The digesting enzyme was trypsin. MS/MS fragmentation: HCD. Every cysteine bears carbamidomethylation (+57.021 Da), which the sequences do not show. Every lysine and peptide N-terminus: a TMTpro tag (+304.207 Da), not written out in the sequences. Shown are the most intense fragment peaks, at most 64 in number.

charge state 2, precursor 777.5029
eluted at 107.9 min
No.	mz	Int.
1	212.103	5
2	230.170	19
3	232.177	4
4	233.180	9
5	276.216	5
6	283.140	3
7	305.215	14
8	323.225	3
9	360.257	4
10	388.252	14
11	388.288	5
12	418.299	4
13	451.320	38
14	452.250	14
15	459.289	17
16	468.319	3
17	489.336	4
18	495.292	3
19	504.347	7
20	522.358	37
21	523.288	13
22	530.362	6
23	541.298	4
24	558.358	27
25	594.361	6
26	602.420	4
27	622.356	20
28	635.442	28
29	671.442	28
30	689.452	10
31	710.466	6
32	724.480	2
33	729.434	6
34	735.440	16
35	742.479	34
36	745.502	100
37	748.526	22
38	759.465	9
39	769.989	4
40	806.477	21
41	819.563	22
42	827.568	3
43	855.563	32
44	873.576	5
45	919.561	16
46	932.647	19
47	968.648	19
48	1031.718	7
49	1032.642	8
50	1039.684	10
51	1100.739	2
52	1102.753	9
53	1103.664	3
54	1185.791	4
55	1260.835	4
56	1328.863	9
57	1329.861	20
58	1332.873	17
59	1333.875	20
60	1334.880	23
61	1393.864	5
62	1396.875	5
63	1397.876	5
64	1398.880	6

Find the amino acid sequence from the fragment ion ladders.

Precursor record: m/z 777.5029 | charge 2+ | neutral mass 1552.991 Da.

y series, read from the C-terminus, starting from water plus a proton (19.018):
y1 451.320: +432.302 = K(+304.21)
y2 522.358: +71.038 = A
y3 635.442: +113.084 = L/I
y4 748.526: +113.084 = L/I
y5 819.563: +71.037 = A
y6 932.647: +113.084 = L/I
y7 1031.718: +99.071 = V
y8 1102.753: +71.035 = A
Subtract the last y ion from the whole peptide (MH+): 451.25 = M(+15.99) with the terminal +304.21

b series, N-terminal residue first, counted from a proton (1.007):
b1 452.250: +451.243 = M(+15.99) with the terminal +304.21
b2 523.288: +71.038 = A
b3 622.356: +99.068 = V
b4 735.440: +113.084 = L/I
b5 806.477: +71.037 = A
b6 919.561: +113.084 = L/I
b7 1032.642: +113.081 = L/I
Last b ion to MH+ minus water: 503.35 = possibly A + K(+304.21)

It matches M(+15.99)AVLALLAK, which is 1552.987 Da by calculation. Note that the steps do not separate L from I.

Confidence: 99%
Peak identities: 451.320 (y1); 522.358 (y2); 635.442 (y3); 748.526 (y4); 819.563 (y5); 932.647 (y6); 1031.718 (y7); 1102.753 (y8); 452.250 (b1); 523.288 (b2); 622.356 (b3); 735.440 (b4); 806.477 (b5); 919.561 (b6); 1032.642 (b7); 504.347 (y2-18); 459.289 (b2-64); 558.358 (b3-64); 671.442 (b4-64); 742.479 (b5-64); 855.563 (b6-64); 968.648 (b7-64); 1039.684 (b8-64); 495.292 (a2); 594.361 (a3); 745.502 (p-64^2); 305.215 (whole tag)